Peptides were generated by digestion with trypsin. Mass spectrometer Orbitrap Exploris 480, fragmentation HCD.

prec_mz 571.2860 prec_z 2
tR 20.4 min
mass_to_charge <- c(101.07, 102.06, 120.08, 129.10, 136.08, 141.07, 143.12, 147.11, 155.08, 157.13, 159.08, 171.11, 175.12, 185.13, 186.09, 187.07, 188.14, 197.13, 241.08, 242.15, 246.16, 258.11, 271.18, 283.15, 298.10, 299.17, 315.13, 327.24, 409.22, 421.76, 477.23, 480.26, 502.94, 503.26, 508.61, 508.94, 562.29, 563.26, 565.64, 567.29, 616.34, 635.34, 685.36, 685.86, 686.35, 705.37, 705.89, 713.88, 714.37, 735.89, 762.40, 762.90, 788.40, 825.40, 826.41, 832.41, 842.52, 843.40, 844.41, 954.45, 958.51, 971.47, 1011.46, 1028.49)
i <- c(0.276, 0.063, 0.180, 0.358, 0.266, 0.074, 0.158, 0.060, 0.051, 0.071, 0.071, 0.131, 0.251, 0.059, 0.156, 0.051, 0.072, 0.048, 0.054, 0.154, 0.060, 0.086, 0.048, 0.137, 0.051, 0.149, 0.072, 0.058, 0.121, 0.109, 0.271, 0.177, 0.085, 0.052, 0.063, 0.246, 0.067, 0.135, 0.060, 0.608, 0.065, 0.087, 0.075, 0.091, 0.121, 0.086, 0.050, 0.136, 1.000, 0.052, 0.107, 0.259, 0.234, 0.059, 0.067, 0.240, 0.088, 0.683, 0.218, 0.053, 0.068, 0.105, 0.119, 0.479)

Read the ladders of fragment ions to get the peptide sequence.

The precursor m/z of 571.2860 at charge 2+ translates to a neutral mass of 1140.557 Da.

y series, reading in from the C-terminus, initial value water plus a proton (19.018):
y1 175.12: +156.10 = R
y2 246.16: +71.04 = A
y3 409.22: +163.06 = Y
y4 480.26: +71.04 = A
y5 567.29: +87.03 = S
y6 714.37: +147.08 = F
y7 843.40: +129.03 = E
y8 971.47: +128.07 = Q
y9 1028.49: +57.02 = G
Spacing between the final y ion and MH+: 113.07 = L/I

Beginning at a proton (1.007), read the b ions from the N-terminus:
b2 171.11: +170.10 = a mass that would fit A + V, or G + L/I
b3 299.17: +128.06 = Q

Peptide: LGQEFSAYAR | calculated mass: 1140.556 Da. The steps do not tell L from I, so the letters chosen there are not shown by the ladders.

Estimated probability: 99%
Marked peaks:
- imm Q, 101.07
- imm E, 102.06
- imm F, 120.08
- imm Y, 136.08
- int(SA-H2O), 141.07
- a2, 143.12
- int(SA), 159.08
- b2, 171.11
- y1, 175.12
- int(GQ), 186.09
- y2, 246.16
- int(QE), 258.11
- a3, 271.18
- b3, 299.17
- int(GQE), 315.13
- y3, 409.22
- y8-H2O++, 477.23
- y4, 480.26
- prec-H2O++, 562.29
- y5, 567.29
- y6, 714.37
- y7-H2O, 825.40
- y7, 843.40
- y8-NH3, 954.45
- y8, 971.47
- y9-NH3, 1011.46
- y9, 1028.49